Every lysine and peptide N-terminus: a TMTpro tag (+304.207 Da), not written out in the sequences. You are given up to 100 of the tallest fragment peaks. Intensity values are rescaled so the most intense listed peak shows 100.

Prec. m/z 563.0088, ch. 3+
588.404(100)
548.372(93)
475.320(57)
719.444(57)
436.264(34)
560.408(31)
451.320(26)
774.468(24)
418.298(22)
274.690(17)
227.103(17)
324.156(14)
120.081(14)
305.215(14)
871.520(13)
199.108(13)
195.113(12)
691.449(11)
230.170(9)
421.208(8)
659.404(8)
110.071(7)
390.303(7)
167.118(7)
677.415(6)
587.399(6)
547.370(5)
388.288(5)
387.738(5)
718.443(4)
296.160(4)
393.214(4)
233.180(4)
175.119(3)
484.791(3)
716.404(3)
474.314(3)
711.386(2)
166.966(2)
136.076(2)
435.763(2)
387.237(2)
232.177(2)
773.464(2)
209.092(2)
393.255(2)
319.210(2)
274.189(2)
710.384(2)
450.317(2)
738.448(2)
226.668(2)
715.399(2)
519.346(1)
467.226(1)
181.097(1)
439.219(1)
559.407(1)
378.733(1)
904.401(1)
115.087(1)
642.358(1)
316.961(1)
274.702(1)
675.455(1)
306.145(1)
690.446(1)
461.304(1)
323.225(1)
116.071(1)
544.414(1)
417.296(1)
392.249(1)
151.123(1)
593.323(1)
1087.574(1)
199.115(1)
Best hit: LGLMPPPEPK 0.99
Modified residues: only the fixed ones; Formula: C66[13C]14H133N13[15N]4O19S; Monoisotopic mass: 1686.0035 Da; Error: +0.6 ppm; Matched intensity: 83%; Source protein: U4/U6 small nuclear ribonucleoprotein Prp3 (PRPF3, O43395); Stretches of unproven order: none
Fragment annotation: 167.118 (PP-CO internal), 195.113 (PP internal), 199.108 (PE-CO internal), 209.092 (PE-H2O internal), 227.103 (PE internal), 274.690 (y2^2+), 305.215 (cleaved tag), 306.145 (PPE-H2O internal), 324.156 (PPE internal), 378.733 (y4-H2O^2+), 387.738 (y4^2+), 390.303 (a1), 418.298 (b1), 421.208 (PPPE internal), 436.264 (y5^2+), 451.320 (y1), 475.320 (b2), 484.791 (y6^2+), 548.372 (y2), 560.408 (a3), 588.404 (b3), 659.404 (y3-H2O), 677.415 (y3), 691.449 (a4), 719.444 (b4), 774.468 (y4), 871.520 (y5)

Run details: Source species: Homo sapiens. Conditions of this sample: strain: LNCaP; material: nuclear lysate. The proteins had been digested by trypsin. Mass spectrometer: Orbitrap Exploris 480. Fragmentation method: HCD.